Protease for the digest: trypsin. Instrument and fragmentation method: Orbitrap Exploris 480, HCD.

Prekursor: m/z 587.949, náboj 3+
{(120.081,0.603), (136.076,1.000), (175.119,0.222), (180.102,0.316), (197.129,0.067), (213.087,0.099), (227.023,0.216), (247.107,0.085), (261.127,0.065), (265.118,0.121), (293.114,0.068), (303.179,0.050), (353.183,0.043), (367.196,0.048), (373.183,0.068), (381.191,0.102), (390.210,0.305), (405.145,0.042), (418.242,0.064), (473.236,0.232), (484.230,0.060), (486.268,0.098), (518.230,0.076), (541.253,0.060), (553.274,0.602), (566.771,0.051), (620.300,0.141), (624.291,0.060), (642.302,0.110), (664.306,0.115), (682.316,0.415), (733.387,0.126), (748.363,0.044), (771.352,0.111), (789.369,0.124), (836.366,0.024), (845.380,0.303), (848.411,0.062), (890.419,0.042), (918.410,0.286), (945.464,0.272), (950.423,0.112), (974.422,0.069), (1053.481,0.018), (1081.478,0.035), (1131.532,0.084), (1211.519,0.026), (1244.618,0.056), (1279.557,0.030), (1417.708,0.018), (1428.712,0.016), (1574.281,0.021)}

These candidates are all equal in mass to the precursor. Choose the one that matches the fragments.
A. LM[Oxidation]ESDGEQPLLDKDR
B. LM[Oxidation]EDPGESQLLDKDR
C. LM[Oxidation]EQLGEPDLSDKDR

Choice C, LM[Oxidation]EQLGEPDLSDKDR.

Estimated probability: 0.99
Annotated peaks:
y1 +R	175.119
y3 +KD	418.242
y5 +SD	620.300
y6 +L	733.387
y6^2	367.196
y7 +D	848.411
y8 +P	945.464
y8^2	473.236
y10 +GE	1131.532
y11 +L	1244.618
b2 +LM[Oxidation]	261.127
b4 +EQ	518.230
b2-64	197.129